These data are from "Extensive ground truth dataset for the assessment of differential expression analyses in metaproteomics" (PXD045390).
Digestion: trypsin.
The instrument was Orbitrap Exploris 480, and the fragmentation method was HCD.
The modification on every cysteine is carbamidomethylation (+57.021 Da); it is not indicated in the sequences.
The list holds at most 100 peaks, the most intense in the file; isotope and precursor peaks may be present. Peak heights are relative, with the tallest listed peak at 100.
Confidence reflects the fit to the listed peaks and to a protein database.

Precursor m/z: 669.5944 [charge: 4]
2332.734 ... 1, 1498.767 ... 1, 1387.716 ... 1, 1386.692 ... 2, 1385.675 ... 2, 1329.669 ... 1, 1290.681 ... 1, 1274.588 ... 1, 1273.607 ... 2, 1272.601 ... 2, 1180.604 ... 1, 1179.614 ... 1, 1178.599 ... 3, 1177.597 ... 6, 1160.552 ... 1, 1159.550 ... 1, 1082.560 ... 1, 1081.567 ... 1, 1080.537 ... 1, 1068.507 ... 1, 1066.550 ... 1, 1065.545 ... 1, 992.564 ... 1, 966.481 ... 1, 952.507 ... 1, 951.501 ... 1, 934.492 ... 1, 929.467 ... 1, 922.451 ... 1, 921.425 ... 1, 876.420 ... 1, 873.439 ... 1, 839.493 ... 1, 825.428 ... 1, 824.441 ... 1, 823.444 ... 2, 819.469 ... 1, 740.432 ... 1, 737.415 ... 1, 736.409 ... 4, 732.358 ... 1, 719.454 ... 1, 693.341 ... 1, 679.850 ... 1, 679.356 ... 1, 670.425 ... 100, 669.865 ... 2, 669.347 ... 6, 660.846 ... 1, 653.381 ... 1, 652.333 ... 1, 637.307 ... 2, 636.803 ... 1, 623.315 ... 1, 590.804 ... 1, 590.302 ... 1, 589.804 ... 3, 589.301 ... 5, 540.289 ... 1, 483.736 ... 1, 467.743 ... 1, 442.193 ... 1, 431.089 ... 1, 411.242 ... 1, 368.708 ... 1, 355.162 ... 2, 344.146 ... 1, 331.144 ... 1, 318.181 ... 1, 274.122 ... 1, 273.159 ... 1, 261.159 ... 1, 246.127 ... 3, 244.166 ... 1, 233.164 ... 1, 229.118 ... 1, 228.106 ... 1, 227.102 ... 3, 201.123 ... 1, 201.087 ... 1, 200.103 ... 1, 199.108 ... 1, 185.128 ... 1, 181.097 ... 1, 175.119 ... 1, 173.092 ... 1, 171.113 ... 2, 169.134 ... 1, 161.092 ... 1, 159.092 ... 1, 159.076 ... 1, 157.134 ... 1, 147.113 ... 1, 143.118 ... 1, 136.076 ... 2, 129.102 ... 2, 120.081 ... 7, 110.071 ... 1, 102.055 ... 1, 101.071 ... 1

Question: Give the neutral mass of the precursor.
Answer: Take the m/z, subtract 1.00728, multiply what remains by 4, and you get 2674.348 Da.

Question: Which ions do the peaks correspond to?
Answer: y_1 +R 175.119; y_3 +HV 411.242; y_4 +E 540.289; y_6 +PV 736.409; y_6++ 368.708; y_7 +S 823.444; y_8 +Q 951.501; y_9 +E 1080.537; y_10 +P 1177.597; y_10++ 589.301; y_11 +I 1290.681; y_20++++ 590.302; b_2 +IG 171.113; b_3 +F 318.181; b_8 929.467; b_11 +LDD 1272.601; b_11++ 636.803; b_12 +L 1385.675; b_12++ 693.341; b_13 +I 1498.767; y_8-NH3++ 467.743; a_2 143.118; internal PE-CO 199.108; internal AQ 200.103; internal LD-CO 201.123; internal PE 227.102; internal LD 229.118; internal LDD 344.146; internal PEQ 355.162; internal PEQS 442.193; imm. Q 101.071; imm. E 102.055; imm. H 110.071; imm. F 120.081; internal PE isotope 228.106; y_10++ isotope 589.804; y_6 isotope 737.415; y_7 isotope 824.441; y_8 isotope 952.507; y_10 isotope 1178.599; b_11 isotope 1273.607

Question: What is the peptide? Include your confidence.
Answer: {"IGFFAQHQLDDLIPEQSPVEHVR": 0.99}